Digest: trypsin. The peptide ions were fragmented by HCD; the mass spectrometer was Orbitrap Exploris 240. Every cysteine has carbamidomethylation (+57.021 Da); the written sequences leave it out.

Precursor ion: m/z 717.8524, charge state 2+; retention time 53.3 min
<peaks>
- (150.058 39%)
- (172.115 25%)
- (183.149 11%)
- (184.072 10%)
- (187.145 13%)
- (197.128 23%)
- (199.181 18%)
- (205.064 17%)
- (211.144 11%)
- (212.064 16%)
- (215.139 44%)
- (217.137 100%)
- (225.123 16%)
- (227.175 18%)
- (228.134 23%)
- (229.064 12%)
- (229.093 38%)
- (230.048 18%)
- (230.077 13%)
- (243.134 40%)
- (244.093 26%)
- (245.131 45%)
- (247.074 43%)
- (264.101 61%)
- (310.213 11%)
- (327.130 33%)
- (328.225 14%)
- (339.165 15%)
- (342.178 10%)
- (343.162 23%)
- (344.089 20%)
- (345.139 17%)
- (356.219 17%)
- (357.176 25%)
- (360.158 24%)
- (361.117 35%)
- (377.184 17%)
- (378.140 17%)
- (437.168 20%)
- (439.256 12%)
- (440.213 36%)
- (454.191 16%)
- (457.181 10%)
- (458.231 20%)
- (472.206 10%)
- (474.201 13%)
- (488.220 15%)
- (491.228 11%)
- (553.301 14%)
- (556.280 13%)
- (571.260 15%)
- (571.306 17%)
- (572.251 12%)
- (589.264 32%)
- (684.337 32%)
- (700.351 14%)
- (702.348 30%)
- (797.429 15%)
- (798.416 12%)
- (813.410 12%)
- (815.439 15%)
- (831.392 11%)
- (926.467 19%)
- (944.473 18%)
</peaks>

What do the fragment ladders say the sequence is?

Precursor m/z 717.8524 at 2+ works out to 1433.690 Da neutral mass.

We read the y series from the C-terminus, starting from water plus a proton (19.018):
y1 150.058: +131.040 = M
y2 264.101: +114.043 = N
y3 378.140: +114.039 = N
y4 491.228: +113.088 = L/I
The gap from the last y ion to the whole peptide (MH+) is 943.47, which corresponds to an unassigned stretch

We read the b series from the N-terminus, starting from a proton (1.007):
b2 245.131: +244.124 = tentatively F + P, or L/I + M, order unknown
b3 360.158: +115.027 = D
b4 488.220: +128.062 = Q
b5 589.264: +101.044 = T
b6 702.348: +113.084 = L/I
b7 815.439: +113.091 = L/I
b8 944.473: +129.034 = E

Combined: [244.124]DQTLLELNNM. These steps give only the mass of each gap. Mass does not tell L from I, so L stands for either.

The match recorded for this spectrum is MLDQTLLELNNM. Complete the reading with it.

Gap 244.124 -> ML (244.125)
The peptide's calculated mass is 1433.689 Da.

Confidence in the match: 99%
Fragment annotation:
y1 150.058
int(TL-CO) 187.145
int(TL-H2O) 197.128
int(LL-CO) 199.181
int(TL) 215.139
a2 217.137
int(LE-H2O) 225.123
int(LL) 227.175
int(LN) 228.134
int(NN) 229.093
int(LE) 243.134
int(DQ) 244.093
b2 245.131
y2-NH3 247.074
y2 264.101
int(TLL-H2O) 310.213
int(DQT-H2O) 327.130
int(TLL) 328.225
int(LNN) 342.178
int(DQT) 345.139
int(LLE) 356.219
int(LDQ) 357.176
b3 360.158
y3-NH3 361.117
y3 378.140
y4-NH3 474.201
b4 488.220
y4 491.228
b5-H2O 571.260
b5 589.264
b6-H2O 684.337
b6 702.348
b7-H2O 797.429
b7 815.439
b8-H2O 926.467
b8 944.473